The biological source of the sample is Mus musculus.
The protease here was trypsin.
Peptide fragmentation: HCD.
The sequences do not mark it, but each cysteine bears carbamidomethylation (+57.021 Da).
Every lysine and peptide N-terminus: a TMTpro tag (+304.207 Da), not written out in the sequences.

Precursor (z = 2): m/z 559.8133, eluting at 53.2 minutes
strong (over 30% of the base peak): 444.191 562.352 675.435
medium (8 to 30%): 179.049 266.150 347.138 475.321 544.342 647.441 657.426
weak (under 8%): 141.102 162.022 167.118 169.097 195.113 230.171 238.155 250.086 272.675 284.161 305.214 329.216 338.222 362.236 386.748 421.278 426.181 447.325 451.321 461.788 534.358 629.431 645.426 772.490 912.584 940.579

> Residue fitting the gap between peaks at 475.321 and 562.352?
Spacing 87.031 -> serine (S), residue mass 87.032.

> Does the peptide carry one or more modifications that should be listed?
No modification to report.

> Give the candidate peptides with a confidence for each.
GLSLPPAC (99%)

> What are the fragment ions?
141.102,internal PA-CO
167.118,internal PP-CO
169.097,internal PA
179.049,y1
195.113,internal PP
250.086,y2
266.150,internal PPA
305.214,tag ion
347.138,y3
362.236,b1
426.181,y4-H2O
444.191,y4
447.325,a2
475.321,b2
534.358,a3
544.342,b3-H2O
562.352,b3
647.441,a4
657.426,b4-H2O
675.435,b4
772.490,b5
912.584,a7
940.579,b7